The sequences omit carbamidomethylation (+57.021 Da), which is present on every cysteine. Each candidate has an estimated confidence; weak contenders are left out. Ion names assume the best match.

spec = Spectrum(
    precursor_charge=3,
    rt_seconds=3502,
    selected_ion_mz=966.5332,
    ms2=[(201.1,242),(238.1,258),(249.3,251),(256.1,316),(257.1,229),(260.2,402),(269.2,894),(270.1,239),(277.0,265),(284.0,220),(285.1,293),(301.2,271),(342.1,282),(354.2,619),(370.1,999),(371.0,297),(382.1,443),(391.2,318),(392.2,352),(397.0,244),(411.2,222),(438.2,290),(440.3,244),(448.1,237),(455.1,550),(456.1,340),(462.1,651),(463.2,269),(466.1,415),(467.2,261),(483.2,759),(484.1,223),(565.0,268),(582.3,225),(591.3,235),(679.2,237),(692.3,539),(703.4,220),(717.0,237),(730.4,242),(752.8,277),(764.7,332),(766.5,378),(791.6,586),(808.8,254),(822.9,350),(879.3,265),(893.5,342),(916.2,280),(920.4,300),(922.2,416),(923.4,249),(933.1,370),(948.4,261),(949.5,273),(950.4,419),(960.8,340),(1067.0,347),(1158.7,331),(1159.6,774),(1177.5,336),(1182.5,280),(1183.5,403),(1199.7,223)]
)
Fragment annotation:
260.2: y(2) +LK
391.2: y(3) +M
462.1: y(4) +A
591.3: y(5) +E
692.3: y(6) +T
791.6: y(7) +V
920.4: y(8) +E
1182.5: y(10) +DF
1067.0: y(19)++
1158.7: y(21)++ +AI
933.1: y(26)+++
256.1: b(3) +TPG
370.1: b(4) +N
483.2: b(5) +I
582.3: b(6) +V
717.0: b(14)++
822.9: b(16)++ +VI
916.2: b(18)++ +AD
238.1: b(3)-H2O
342.1: a(4)
766.5: b(15)++ or b(8)
960.8: parent-H2O+++
371.0: b(4) iso1
463.2: y(4) iso1
484.1: b(5) iso1
Peptide: TPGNIVAIRPLKDGVIADFEVTEAMLK
Estimated confidence: secure
Other candidates: none found
PTMs: none; Formula: C130H217N33O39S; Calculated monoisotopic mass: 2896.5732 Da; Precursor mass error: +1.6 ppm; Precursor neutral mass: 2896.578 Da

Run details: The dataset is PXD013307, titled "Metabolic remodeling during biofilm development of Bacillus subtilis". Taxonomy: Bacillus subtilis subsp. subtilis NCIB 3610 = ATCC 6051 = DSM 10. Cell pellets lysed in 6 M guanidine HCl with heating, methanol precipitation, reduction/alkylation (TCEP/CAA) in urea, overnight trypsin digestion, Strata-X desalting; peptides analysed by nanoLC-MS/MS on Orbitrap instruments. Sample details: strain: NCIB 3610; material: pellicle biofilm cells; time: 28 h. The protease here was trypsin. Acquired with HCD fragmentation. Fragment masses are of low resolution, good to about 0.5 m/z.